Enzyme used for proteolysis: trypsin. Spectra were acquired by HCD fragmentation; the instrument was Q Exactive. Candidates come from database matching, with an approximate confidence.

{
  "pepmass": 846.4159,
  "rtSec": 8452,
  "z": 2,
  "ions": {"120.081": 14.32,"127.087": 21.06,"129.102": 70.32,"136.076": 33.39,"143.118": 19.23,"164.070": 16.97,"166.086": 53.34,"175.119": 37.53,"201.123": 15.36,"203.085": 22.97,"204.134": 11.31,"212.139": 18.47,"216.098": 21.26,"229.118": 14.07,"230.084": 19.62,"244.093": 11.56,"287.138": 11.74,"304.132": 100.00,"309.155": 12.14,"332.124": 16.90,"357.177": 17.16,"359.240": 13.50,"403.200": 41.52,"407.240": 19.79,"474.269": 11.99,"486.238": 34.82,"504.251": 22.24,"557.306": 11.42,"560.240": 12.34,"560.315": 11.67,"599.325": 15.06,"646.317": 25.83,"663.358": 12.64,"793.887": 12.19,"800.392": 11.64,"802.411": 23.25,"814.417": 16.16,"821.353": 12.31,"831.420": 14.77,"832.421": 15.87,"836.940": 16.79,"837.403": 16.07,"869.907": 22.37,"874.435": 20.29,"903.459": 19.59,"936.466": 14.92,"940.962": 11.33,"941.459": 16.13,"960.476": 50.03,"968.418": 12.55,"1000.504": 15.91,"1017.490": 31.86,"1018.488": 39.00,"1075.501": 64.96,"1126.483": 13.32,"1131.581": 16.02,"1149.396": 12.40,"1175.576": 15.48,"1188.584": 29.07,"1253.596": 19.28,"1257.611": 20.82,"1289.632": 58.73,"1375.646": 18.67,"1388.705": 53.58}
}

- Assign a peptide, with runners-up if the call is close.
  [+57.0215]-VM[+15.9949]VTIDGTGVGDDALR - 90%

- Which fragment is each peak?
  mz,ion
129.102,a1
175.119,y1
201.123,int(VT)
216.098,int(GTG)
229.118,int(ID)
304.132,b2
359.240,y3
403.200,b3
474.269,y4
486.238,b4-H2O
504.251,b4
599.325,b5-H2O
646.317,y6
802.411,y8
814.417,p-CH4SO++
837.403,p-H2O++
903.459,y9
960.476,y10
1075.501,y11
1188.584,y12
1289.632,y13
1388.705,y14

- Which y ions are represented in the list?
  y1, y3, y4, y6, y8, y9, y10, y11, y12, y13 and y14.

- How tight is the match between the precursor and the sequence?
  The theoretical value, m/z 846.4171, yields a relative error of -1.4 ppm.

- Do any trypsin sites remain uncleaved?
  No site was missed.

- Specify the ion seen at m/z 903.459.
  The m/z 903.459 peak is y9, meaning the last 9 residues (TGVGDDALR), charge 1+.